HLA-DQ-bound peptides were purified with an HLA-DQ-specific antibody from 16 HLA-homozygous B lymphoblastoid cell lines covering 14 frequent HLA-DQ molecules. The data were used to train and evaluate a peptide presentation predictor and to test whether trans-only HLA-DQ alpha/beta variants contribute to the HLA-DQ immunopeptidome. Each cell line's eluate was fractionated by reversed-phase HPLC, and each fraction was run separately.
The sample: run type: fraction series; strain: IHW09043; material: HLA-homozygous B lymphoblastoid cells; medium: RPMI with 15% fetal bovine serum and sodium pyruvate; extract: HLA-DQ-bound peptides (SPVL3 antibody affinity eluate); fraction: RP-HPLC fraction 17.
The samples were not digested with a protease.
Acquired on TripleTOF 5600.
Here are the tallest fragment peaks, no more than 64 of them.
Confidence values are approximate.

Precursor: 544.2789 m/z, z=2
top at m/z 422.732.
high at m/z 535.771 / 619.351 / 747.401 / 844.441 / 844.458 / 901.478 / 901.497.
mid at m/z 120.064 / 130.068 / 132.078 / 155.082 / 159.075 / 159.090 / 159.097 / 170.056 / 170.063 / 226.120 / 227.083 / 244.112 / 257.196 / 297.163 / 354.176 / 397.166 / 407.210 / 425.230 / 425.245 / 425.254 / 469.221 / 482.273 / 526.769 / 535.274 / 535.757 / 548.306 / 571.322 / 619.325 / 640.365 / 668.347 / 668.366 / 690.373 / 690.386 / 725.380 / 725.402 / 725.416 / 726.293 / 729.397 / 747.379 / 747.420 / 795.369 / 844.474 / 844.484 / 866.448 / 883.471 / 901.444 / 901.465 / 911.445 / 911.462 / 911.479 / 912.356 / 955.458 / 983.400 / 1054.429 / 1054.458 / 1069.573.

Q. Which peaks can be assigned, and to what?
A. 120.064 y1 | 155.082 GP internal | 159.075 y2-H2O | 159.090 W immonium | 226.120 PGA internal | 244.112 b2 | 422.732 y10++ | 425.254 PGAAK internal | 469.221 b5 | 535.274 precursor-H2O++ | 535.771 precursor-NH3++ | 548.306 y6 | 619.351 y7 | 640.365 a7 | 668.347 b7 | 690.373 y8 | 729.397 y9-H2O | 747.401 y9 | 795.369 b9-NH3 | 844.458 y10 | 883.471 y11-H2O | 901.478 y11 | 911.479 b10

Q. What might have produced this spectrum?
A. WGPGAAKSGVGT
How sure: near certain, 99%

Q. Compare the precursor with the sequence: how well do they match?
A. Theory gives m/z 544.2802; the error is then -2.4 ppm.

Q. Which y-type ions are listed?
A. y1, y6, y7, y8, y9, y10 and y11.